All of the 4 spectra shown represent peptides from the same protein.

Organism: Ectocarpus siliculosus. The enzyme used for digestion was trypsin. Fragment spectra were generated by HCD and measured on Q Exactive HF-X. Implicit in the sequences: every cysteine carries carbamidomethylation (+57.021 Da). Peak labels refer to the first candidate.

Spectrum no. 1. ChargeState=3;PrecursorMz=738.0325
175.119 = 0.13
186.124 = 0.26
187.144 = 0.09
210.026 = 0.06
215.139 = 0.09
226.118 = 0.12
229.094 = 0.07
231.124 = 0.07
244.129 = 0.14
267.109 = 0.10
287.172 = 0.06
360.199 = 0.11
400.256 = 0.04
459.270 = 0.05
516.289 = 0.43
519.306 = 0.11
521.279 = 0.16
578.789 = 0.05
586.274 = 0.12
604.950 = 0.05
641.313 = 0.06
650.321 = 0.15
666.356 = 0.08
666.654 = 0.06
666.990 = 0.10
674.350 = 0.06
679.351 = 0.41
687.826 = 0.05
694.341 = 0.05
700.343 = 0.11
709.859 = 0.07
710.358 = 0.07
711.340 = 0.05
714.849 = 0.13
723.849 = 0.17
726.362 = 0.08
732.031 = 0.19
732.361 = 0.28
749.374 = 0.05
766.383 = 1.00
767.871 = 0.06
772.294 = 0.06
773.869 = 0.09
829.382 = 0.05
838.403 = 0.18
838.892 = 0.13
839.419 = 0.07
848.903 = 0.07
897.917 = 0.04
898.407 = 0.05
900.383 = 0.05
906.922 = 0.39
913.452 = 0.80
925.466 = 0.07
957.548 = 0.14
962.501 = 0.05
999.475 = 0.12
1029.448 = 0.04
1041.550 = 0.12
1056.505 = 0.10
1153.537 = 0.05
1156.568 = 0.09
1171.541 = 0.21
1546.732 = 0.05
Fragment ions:
y1 +R 175.119
y3 +AN 360.199
y4 +V 459.270
y5 +G 516.289
y6 +Y 679.351
y7 +S 766.383
y8 +F 913.452
y9 +K 1041.550
y9++ 521.279
y10 +D 1156.568
y10++ 578.789
y12++ +SM 687.826
y14 +TA 1546.732
y14++ 773.869
y16++ +HE 906.922
y18++ +GK 999.475
y18+++ 666.654
b2 +LT 215.139
b4 +GK 400.256
b6 +HE 666.356
b9 +TAS 925.466
b10 +M 1056.505
b11 +D 1171.541
b11++ 586.274
b12++ +K 650.321
b13++ +F 723.849
b15++ +SY 848.903
y15-H2O++ 829.382
y16-H2O++ 897.917
y16-NH3++ 898.407
b5-H2O 519.306
b11-H2O 1153.537
b12-H2O++ 641.313
b13-H2O++ 714.849
a2 187.144
p-H2O+++ 732.031
p-NH3+++ 732.361
internal GK 186.124
internal DK 244.129
internal HE 267.109
internal TGK 287.172
y18+++ iso1 666.990
Assignment: LTGKHETASMDKFSYGVANR (99%)

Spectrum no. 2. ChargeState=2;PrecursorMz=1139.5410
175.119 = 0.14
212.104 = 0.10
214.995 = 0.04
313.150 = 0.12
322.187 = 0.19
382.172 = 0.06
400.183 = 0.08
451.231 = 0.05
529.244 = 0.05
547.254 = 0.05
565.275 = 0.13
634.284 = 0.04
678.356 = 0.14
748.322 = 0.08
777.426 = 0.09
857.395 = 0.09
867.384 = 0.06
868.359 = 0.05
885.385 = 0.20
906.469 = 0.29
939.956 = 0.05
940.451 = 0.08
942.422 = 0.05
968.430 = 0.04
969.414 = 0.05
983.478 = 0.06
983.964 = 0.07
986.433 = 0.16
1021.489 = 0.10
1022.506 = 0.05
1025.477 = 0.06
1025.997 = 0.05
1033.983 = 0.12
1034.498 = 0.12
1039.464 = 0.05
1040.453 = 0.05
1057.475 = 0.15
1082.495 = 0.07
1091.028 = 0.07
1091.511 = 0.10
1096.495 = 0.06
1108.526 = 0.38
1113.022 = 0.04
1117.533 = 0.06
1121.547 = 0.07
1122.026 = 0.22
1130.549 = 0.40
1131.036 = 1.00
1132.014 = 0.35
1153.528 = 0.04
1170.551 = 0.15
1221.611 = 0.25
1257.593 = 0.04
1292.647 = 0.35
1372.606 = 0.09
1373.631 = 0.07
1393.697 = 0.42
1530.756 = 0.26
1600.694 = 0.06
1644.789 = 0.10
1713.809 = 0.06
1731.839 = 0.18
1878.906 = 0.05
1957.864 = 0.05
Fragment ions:
y1 +R 175.119
y2 +F 322.187
y3 +E 451.231
y4 +N 565.275
y5 +L 678.356
y6 +V 777.426
y7 +E 906.469
y8 +D 1021.489
y9 +S 1108.526
y10 +L 1221.611
y11 +A 1292.647
y12 +T 1393.697
y13 +H 1530.756
y14 +N 1644.789
y15 +S 1731.839
y16 +F 1878.906
y16++ 939.956
y17++ +S 983.478
y18++ +T 1033.983
y19++ +N 1091.028
b2 +PN 212.104
b3 +T 313.150
b4 +S 400.183
b5 +F 547.254
b6 +S 634.284
b7 +N 748.322
b8 +H 885.385
b9 +T 986.433
b10 +A 1057.475
b10++ 529.244
b11 +L 1170.551
b12 +S 1257.593
b13 +D 1372.606
b16 +EVL 1713.809
b16++ 857.395
y9-NH3 1091.511
y18-NH3++ 1025.477
y19-NH3++ 1082.495
b4-H2O 382.172
b8-H2O 867.384
b8-NH3 868.359
b9-H2O 968.430
b9-NH3 969.414
b10-H2O 1039.464
b10-NH3 1040.453
b11-NH3 1153.528
p-H2O++ 1130.549
p-NH3++ 1131.036
y16++ iso1 940.451
Assignment: PNTSFSNHTALSDEVLNEFR (99%)

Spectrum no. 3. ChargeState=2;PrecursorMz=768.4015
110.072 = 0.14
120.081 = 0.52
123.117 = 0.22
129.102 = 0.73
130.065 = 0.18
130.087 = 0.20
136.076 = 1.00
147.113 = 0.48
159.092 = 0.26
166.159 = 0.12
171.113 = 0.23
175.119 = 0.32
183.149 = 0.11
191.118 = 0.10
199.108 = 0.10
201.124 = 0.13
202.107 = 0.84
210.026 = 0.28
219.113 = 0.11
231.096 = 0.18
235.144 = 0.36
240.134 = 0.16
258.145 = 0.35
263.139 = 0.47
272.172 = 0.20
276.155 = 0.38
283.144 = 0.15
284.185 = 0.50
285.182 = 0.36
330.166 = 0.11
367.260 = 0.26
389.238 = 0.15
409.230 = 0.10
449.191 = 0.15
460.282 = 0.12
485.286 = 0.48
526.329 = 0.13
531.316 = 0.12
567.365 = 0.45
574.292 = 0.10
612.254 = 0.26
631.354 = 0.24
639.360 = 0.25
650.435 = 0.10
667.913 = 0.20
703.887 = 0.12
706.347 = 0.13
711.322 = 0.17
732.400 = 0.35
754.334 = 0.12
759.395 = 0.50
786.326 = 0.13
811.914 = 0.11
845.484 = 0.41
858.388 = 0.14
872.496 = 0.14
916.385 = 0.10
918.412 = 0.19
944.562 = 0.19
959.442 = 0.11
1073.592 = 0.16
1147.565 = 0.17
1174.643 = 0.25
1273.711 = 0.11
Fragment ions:
y1 +K 147.113
y2 +E 276.155
y3 +I 389.238
y4 +A 460.282
y5 +A 531.316
y8 +DII 872.496
y12++ 639.360
y13++ +E 703.887
b11 1147.565
b11++ 574.292
y1-H2O 129.102
y1-NH3 130.087
y2-H2O 258.145
a2 231.096
p-H2O++ 759.395
imm Y 136.076
Assignment: EEGGYKDIIAAIEK (99%)
Likely also present: VYVTEVLTGSQAIR (2+), giving y1 175.119, b2 263.139, y6 631.354, y7 732.400, y8 845.484, y10 1073.592, y11 1174.643, y12 1273.711

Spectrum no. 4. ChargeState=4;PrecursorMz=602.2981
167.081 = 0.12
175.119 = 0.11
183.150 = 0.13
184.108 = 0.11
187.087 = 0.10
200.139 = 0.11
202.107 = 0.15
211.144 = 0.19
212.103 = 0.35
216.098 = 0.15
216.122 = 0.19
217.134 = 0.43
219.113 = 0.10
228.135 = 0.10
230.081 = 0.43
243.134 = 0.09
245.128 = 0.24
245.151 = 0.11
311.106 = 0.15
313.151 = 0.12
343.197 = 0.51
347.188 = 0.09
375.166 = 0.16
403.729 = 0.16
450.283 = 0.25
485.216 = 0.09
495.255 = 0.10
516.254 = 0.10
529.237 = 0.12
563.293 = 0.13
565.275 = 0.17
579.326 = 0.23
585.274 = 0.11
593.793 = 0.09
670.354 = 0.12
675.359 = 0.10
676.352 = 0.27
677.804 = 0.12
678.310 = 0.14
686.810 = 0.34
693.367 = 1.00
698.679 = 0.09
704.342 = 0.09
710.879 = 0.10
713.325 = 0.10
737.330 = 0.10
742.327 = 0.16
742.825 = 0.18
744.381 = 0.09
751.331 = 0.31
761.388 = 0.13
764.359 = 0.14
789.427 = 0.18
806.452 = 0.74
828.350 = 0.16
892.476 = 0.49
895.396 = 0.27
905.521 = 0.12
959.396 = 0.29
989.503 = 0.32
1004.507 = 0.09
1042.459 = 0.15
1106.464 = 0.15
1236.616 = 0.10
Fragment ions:
y3 +FRK 450.283
y4 +E 579.326
y5 +N 693.367
y5++ 347.188
y6 +L 806.452
y6++ 403.729
y7 +V 905.521
y10 +SDE 1236.616
y11++ +L 675.359
y12++ +A 710.879
y18+++ 698.679
b2 +PN 212.103
b3 +T 313.151
b10++ 529.237
b13++ +LSD 686.810
b14++ +E 751.331
y3-NH3++ 217.134
y6-NH3 789.427
b13-H2O++ 677.804
b14-H2O++ 742.327
b14-NH3++ 742.825
a2 184.108
internal LN-CO 200.139
internal NT 216.098
internal LN 228.135
b13-H2O++ iso1 678.310
Assignment: PNTSFSNHTALSDEVLNEFRK (99%)

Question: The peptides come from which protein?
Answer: Glutamine synthetase (Esi_0188_0004, D7FPA6).

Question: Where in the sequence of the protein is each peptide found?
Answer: PNTSFSNHTALSDEVLNEFR (2-21), PNTSFSNHTALSDEVLNEFRK (2-22), EEGGYKDIIAAIEK (269-282), LTGKHETASMDKFSYGVANR (302-321).

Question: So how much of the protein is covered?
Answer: Residues covered: 55; residues in the protein: 363; coverage: 15%.